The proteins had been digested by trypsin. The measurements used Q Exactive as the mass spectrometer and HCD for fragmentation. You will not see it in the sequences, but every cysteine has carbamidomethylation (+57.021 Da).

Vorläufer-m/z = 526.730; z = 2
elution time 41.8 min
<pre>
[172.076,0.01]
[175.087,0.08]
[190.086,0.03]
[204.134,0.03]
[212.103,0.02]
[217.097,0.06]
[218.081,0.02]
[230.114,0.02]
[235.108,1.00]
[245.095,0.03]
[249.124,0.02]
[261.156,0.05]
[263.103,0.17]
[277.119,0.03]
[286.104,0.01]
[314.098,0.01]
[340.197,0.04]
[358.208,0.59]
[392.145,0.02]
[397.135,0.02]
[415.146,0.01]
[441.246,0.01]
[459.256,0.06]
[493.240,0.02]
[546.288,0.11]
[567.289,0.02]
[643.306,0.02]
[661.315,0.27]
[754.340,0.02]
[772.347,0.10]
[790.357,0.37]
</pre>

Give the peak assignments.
{"y2 +GK": 204.134, "y3 +G": 261.156, "y4 +P": 358.208, "y5 +T": 459.256, "y6 +S": 546.288, "y7 +D": 661.315, "y8 +E": 790.357, "b2 +DF": 263.103, "b3 +E": 392.145, "y4-H2O": 340.197, "y5-H2O": 441.246, "y7-H2O": 643.306, "y8-H2O": 772.347, "b2-H2O": 245.095, "a2": 235.108, "int PGG": 212.103, "int FE-CO": 249.124, "int FE": 277.119}

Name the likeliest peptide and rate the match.
DFEDSTPGGK (very high)